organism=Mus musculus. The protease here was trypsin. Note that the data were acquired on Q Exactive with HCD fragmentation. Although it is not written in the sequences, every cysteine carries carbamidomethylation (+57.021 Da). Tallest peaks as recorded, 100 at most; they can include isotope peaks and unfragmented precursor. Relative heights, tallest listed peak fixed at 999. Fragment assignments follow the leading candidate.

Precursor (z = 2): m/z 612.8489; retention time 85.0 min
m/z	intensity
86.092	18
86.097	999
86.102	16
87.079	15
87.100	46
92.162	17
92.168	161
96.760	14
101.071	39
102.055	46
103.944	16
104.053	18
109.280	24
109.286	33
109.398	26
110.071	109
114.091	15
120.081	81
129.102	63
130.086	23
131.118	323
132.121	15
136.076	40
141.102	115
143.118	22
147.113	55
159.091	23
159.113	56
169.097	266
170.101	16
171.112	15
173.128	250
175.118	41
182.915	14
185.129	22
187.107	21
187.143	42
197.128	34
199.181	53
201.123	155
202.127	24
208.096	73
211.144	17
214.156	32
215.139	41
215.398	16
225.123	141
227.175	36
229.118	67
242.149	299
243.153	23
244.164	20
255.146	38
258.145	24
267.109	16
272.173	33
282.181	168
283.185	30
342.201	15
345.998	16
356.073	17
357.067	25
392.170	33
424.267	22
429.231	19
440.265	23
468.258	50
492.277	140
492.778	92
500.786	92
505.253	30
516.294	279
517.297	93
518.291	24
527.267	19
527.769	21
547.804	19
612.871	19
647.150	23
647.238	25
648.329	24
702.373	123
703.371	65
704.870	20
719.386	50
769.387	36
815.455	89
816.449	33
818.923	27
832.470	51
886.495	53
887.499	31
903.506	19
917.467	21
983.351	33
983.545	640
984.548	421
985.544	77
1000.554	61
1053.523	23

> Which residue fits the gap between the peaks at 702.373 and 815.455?
The observed gap, 113.082, agrees with the residue mass of leucine or isoleucine (L/I), 113.084.

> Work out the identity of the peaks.
- 175.12: y1
- 272.17: y2
- 516.29: y4
- 702.37: y5
- 815.46: y6
- 886.50: y7
- 983.55: y8
- 492.28: y8^2
- 242.15: b2
- 255.15: y2-NH3
- 225.12: b2-NH3
- 214.16: a2
- 141.10: internal-PA-CO
- 169.10: internal-PA
- 185.13: internal-AL
- 282.18: internal-PAL
- 468.26: internal-PALW
- 86.10: imm. L/I
- 101.07: imm. Q
- 120.08: imm. F
- 159.09: imm. W
- 87.10: imm. L/I iso1
- 170.10: internal-PA iso1
- 243.15: b2 iso1
- 283.19: internal-PAL iso1
- 492.78: y8^2 iso1
- 517.30: y4 iso1
- 703.37: y5 iso1
- 887.50: y7 iso1
- 984.55: y8 iso1
- 985.54: y8 iso2

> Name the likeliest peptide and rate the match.
LQPALWPFPR, probability 99%

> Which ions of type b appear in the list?
b2.

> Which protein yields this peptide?
Beta-hexosaminidase subunit beta (Hexb, P20060), residues 31 to 40.

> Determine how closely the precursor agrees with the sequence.
The expected m/z is 612.8480, making the error +1.4 ppm.

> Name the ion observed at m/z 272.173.
The annotation at m/z 272.173 is y2, which stands for the last 2 residues (PR), charge 1+.